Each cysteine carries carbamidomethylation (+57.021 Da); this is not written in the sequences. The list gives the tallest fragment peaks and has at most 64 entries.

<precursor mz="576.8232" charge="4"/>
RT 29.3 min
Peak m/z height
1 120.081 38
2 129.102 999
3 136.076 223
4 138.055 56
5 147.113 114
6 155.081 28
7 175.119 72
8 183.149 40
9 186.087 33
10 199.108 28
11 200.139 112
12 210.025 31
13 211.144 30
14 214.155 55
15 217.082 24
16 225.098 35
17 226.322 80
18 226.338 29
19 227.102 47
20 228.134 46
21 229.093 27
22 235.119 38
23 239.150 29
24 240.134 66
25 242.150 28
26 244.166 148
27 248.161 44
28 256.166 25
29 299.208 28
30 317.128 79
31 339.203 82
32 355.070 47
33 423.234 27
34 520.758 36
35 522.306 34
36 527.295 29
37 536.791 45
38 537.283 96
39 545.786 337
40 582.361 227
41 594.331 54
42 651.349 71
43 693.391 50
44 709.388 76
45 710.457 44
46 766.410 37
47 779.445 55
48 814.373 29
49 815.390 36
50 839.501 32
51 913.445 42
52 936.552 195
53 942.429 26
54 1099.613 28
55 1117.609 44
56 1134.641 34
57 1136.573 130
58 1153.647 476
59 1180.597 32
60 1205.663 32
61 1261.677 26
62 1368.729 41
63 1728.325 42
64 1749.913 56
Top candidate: AKVQKPHTDVTYPEKPLQPK - 99%
Formula: C105H170N28O30 | Mass error: -0.0 ppm | Cleavages seen: 10 of 19 | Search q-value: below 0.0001 | Protein: NADH:ubiquinone oxidoreductase subunit V3 (Ndufv3, G3V644) | Species: Rattus norvegicus | Residues the ladder does not order: A1-K2, Q4-K5, P6-T11, P16-Q18
Identified fragments: 129.102: y1-H2O; 582.361: y5; 136.076: Y immonium; 936.552: y8; 244.166: y2; 147.113: y1; 200.139: b2; 339.203: int PLQ; 1749.913: y15; 594.331: b11-H2O^2; 693.391: int PEKPLQ; 710.457: y6; 1368.729: b12; 839.501: y7; 1205.663: b11; 299.208: b3; 1099.613: y9
Apparently also in the isolation window: GGNM(ox)KEVFTR (2+), giving 175.119: y1; 229.093: b3; 423.234: y3; 522.306: y4; 651.349: y5; 779.445: y6

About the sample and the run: Material from Rattus norvegicus was analysed. Sample details: strain: Brown Norway; material: visual cortex; treatment: orchiectomy. Digestion of the proteins employed trypsin. Measurements were performed with Orbitrap Exploris 480 as the instrument.